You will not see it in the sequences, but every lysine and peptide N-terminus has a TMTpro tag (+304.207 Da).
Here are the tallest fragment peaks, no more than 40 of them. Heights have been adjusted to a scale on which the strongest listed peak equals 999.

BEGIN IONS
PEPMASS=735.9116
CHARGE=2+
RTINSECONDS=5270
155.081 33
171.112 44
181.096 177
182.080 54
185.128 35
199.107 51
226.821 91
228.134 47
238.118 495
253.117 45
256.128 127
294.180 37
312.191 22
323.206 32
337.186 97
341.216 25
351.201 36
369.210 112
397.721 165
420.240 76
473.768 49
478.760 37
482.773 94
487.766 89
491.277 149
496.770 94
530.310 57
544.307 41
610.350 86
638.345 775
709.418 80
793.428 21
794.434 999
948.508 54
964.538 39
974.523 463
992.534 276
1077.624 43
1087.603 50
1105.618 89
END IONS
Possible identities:
1. DAFVGPTLIAY [99%]
Modifications: only the fixed ones; Monoisotopic mass: 1469.8091 Da; Share of listed intensity explained: 79%
Explained peaks:
794.434: b5
638.345: b3
238.118: internal-GPT-H2O
974.523: b7-H2O
992.534: b7
181.096: internal-PT-H2O
491.277: b2
256.128: internal-GPT
369.210: internal-GPTL
1105.618: b8
610.350: a3
420.240: b1
182.080: y1
199.107: internal-PT
1087.603: b8-H2O
253.117: y2
171.112: internal-PT-CO
1077.624: a8
964.538: a7
294.180: internal-PTL-H2O
185.128: internal-IA
155.081: internal-GP
312.191: internal-PTL

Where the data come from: Digestion was done with trypsin. Spectra from Orbitrap Fusion Lumos.